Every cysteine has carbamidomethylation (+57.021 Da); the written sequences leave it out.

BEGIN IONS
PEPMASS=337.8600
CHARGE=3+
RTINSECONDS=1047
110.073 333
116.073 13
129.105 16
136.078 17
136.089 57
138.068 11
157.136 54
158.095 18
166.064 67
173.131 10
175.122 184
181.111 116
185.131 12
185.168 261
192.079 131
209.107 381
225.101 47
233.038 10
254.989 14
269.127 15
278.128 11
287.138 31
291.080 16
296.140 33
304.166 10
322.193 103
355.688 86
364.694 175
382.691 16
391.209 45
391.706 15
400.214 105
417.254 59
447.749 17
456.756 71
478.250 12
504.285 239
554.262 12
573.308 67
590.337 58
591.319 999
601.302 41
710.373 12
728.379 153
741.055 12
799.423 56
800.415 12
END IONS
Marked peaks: 175.122 is y1 | 304.166 is y2 | 417.254 is y3 | 504.285 is y4 | 591.319 is y5 | 728.379 is y6 | 364.694 is y6^2+ | 799.423 is y7 | 400.214 is y7^2+ | 456.756 is y8^2+ | 158.095 is y1-NH3 | 287.138 is y2-NH3 | 573.308 is y5-H2O | 710.373 is y6-H2O | 355.688 is y6-H2O^2+ | 391.209 is y7-H2O^2+ | 447.749 is y8-H2O^2+ | 185.168 is a2 | 157.136 is int(IA-CO) | 181.111 is int(AH-CO) | 185.131 is int(IA) | 209.107 is int(AH) | 225.101 is int(HS) | 278.128 is int(AHS-H2O) | 296.140 is int(AHS) | 322.193 is int(IAH) | 110.073 is immonium H
First choice: VIAHSSIQ[Deamidated]R (confidence 0.99)
PTMs: deamidation on Q8; Theoretical neutral mass: 1010.5509 Da; Measured neutral mass: 1010.558 Da; Order not shown by the fragments: none

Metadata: Taxon: Homo sapiens. Protease used: trypsin. Frag. method: HCD.